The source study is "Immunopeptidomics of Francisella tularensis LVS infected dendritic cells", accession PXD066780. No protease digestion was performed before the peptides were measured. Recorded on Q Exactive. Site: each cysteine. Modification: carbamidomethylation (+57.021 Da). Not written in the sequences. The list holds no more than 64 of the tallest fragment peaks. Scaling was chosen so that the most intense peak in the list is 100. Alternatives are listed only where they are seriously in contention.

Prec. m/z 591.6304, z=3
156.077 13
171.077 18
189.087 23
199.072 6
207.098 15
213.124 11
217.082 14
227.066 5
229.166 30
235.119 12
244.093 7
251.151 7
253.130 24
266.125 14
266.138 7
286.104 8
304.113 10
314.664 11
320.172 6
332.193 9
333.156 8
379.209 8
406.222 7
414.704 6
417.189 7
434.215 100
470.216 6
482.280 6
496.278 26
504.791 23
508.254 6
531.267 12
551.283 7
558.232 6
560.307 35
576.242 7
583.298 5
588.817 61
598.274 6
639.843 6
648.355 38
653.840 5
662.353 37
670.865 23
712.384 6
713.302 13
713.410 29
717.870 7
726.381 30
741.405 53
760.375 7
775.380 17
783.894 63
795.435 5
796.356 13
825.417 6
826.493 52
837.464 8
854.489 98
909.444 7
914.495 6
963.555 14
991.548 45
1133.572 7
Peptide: RYNPPIIHQGFQDTS (prob. 0.99)
Mods: none; Formula: C79H117N23O24; Precursor error: +2.9 ppm; Share of listed intensity explained: 72%; Bonds covered: 12 of 14; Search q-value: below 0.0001; Taxon: Mus musculus; Observed mass: 1771.869 Da; Residues whose order the peaks leave open: R1-Y2, T14-S15
Peak identities: 207.098 [y2+ +TS]; 320.172 [b2+ +RY]; 434.215 [b3+ +N]; 531.267 [b4+ +P]; 266.138 [b4++]; 314.664 [b5++ +P]; 741.405 [b6+ +I]; 854.489 [b7+ +I]; 991.548 [b8+ +H]; 496.278 [b8++]; 560.307 [b9++ +Q]; 588.817 [b10++ +G]; 662.353 [b11++ +F]; 726.381 [b12++ +Q]; 783.894 [b13++ +D]; 189.087 [y2-H2O+]; 304.113 [y3-H2O+]; 417.189 [b3-NH3+]; 837.464 [b7-NH3+]; 653.840 [b11-NH3++]; 717.870 [b12-NH3++]; 775.380 [b13-NH3++]; 825.417 [b14-H2O++]; 406.222 [a3+]; 713.410 [a6+]; 826.493 [a7+]; 963.555 [a8+]; 199.072 [internal DT-H2O]; 217.082 [internal DT]; 244.093 [internal QD]; 251.151 [internal IH]; 266.125 [internal HQ]; 333.156 [internal QGF]; 379.209 [internal IHQ]; 470.216 [internal HQGF]